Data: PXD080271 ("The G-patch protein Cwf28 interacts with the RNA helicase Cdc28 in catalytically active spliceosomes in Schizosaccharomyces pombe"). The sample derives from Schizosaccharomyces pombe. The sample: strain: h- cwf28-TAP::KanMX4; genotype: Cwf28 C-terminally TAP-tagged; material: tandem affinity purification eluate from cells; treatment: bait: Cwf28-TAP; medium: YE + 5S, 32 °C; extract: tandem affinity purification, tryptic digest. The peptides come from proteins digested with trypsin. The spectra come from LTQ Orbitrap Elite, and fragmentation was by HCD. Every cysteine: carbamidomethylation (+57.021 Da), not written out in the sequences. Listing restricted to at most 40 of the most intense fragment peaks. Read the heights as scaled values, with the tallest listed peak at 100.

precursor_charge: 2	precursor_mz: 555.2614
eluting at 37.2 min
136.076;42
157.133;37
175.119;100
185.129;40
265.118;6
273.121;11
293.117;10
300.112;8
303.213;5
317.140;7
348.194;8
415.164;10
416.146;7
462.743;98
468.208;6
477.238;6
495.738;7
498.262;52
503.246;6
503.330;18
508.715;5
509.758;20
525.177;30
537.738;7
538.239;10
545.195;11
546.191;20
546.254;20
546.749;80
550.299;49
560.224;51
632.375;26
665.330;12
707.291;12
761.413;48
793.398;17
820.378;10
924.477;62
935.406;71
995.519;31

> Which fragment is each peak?
175.119: y1, 550.299: y4, 665.330: y5, 317.140: b2, 560.224: b4, 707.291: b5, 820.378: b6, 935.406: b7, 468.208: b7++, 273.121: y2-NH3, 300.112: b2-NH3, 546.254: prec-H2O++, 546.749: prec-NH3++

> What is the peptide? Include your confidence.
1. CRQDFLDR, 99%

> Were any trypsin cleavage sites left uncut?
After R2; 1 in total.

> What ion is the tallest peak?
Peak m/z 175.119 -> y1: the last residue (R), charge 1+.

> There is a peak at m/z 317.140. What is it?
You are looking at b2 at m/z 317.140, which corresponds to the first 2 residues (CR), charge 1+.